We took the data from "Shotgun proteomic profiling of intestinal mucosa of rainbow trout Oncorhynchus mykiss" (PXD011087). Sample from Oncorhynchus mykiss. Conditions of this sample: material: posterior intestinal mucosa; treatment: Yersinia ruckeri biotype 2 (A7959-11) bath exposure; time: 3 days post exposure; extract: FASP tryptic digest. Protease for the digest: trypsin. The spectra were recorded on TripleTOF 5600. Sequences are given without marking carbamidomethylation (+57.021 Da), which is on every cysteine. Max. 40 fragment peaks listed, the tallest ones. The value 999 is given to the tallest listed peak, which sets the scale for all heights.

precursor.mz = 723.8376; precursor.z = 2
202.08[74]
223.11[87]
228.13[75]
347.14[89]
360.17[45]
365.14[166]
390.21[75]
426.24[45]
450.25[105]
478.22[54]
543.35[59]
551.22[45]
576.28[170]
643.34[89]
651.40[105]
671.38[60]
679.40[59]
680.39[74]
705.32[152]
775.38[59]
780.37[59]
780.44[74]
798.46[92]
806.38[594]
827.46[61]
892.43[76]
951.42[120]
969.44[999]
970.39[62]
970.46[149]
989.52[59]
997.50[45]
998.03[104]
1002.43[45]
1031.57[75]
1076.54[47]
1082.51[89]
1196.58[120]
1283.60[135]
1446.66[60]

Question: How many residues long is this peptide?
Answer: 11 residues in total.

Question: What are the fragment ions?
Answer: 390.21 = y3; 576.28 = y4; 705.32 = y5; 806.38 = y6; 969.44 = y7; 1082.51 = y8; 1196.58 = y9; 1283.60 = y10; 365.14 = b3; 478.22 = b4; 951.42 = y7-H2O; 223.11 = a2; 1446.66 = parent; 228.13 = NI internal

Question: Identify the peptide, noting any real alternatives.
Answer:
  YSNIYTEWSQR (prob. 99%)

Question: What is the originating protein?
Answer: Acylamino-acid-releasing enzyme (GSONMT00026648001, A0A060Y6B3), residues 61 to 71; it is shared, with other genes numbering 1.

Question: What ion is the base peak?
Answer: The m/z 969.44 peak is y7, meaning the last 7 residues (YTEWSQR), charge 1+.

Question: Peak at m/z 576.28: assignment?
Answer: Identity of m/z 576.28: y4 - the last 4 residues (WSQR), charge 1+.